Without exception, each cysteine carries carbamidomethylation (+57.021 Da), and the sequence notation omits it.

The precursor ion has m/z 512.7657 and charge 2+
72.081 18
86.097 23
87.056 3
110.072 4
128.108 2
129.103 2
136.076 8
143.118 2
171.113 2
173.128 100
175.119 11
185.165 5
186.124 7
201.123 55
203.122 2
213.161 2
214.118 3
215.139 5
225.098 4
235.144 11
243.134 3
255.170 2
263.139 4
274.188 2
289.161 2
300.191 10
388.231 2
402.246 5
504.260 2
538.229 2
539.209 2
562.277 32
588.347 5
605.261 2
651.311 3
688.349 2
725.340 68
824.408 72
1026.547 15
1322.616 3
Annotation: 72.081 [Imm-V]; 86.097 [Imm-L/I]; 136.076 [Imm-Y]; 173.128 [a2]; 175.119 [y1]; 185.165 [int(IV-CO)]; 201.123 [b2]; 213.161 [int(IV)]; 235.144 [int(VY-CO)]; 263.139 [int(VY)]; 274.188 [y2]; 300.191 [b3]; 402.246 [y3]; 562.277 [y4]; 725.340 [y5]; 824.408 [y6]
Matches:
1. SIVYCQVR - 99%
Precursor neutral mass: 1023.517 Da
Residues the ladder does not order: S1-I2

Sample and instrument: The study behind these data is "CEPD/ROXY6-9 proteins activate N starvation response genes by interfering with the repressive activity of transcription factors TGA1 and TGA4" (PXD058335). Taxon: Arabidopsis thaliana. The sample: strain: Col-0; material: root; treatment: biotin 150 µM, 1 h; extract: streptavidin pull-down of biotinylated proteins. Enzyme: trypsin. Instrument of acquisition: Q Exactive HF. Multiply charged fragments may be listed at their singly charged m/z, since the data were charge-deconvoluted.